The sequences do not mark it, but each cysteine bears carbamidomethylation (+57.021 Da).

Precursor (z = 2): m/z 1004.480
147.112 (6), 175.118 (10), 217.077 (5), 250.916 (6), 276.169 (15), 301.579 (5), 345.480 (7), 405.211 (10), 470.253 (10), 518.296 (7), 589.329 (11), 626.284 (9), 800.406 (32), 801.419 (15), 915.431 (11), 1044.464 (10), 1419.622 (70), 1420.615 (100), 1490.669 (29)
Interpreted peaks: 175.118 (y1+ +R); 800.406 (y5+); 915.431 (y6+ +D); 1044.464 (y7+ +E); 1419.622 (y10+ +PYD); 276.169 (b2+ +FK); 405.211 (b3+ +E); 518.296 (b4+ +L); 589.329 (b5+ +A); 1420.615 (y10+ 13C)
Top candidate: FKELAPYDEDWYYIR - very high
Chemical formula: C97H130N20O27
Calculated monoisotopic mass: 2006.9414 Da
Intensity explained: 75%
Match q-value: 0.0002
Organism: Mytilus edulis
Measured neutral mass: 2006.945 Da

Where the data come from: Taxonomy: Mytilus edulis. Sample details: material: digestive gland mitochondria; extract: phosphoprotein enrichment; treatment: hypoxia-reoxygenation (10 min anoxia, 15 min reoxygenation). Proteins were subjected to digestion with trypsin. Spectrometer: Q Exactive.